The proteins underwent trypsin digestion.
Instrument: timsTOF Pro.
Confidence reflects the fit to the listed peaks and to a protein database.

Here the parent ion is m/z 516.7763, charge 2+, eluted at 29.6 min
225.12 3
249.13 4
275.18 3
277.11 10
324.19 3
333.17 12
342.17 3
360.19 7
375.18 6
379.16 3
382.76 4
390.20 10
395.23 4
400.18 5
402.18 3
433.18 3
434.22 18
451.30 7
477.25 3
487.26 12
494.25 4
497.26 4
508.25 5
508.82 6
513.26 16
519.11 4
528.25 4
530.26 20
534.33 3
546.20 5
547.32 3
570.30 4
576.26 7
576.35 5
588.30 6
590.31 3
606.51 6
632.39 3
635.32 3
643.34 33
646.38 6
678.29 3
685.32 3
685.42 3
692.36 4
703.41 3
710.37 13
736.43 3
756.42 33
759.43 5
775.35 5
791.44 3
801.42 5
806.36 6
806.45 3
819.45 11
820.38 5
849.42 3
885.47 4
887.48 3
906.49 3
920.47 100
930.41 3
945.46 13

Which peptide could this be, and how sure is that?
FEIIGNDPK (confidence 0.95)

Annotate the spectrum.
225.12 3 none
249.13 4 none
275.18 3 none
277.11 10 b2+
324.19 3 none
333.17 12 none
342.17 3 none
360.19 7 none
375.18 6 none
379.16 3 none
382.76 4 none
390.20 10 b3+
395.23 4 none
400.18 5 internal IGND
402.18 3 none
433.18 3 none
434.22 18 none
451.30 7 none
477.25 3 none
487.26 12 none
494.25 4 none
497.26 4 none
508.25 5 none
508.82 6 none
513.26 16 none
519.11 4 none
528.25 4 none
530.26 20 y5+
534.33 3 none
546.20 5 none
547.32 3 none
570.30 4 none
576.26 7 none
576.35 5 none
588.30 6 none
590.31 3 none
606.51 6 none
632.39 3 none
635.32 3 none
643.34 33 y6+
646.38 6 none
678.29 3 none
685.32 3 none
685.42 3 none
692.36 4 none
703.41 3 none
710.37 13 none
736.43 3 none
756.42 33 y7+
759.43 5 none
775.35 5 none
791.44 3 none
801.42 5 none
806.36 6 none
806.45 3 none
819.45 11 none
820.38 5 none
849.42 3 none
885.47 4 y8+
887.48 3 none
906.49 3 none
920.47 100 none
930.41 3 none
945.46 13 none

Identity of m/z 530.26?
The m/z 530.26 peak is y5+, meaning the last 5 residues (GNDPK), charge 1+.

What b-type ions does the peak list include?
b2 and b3.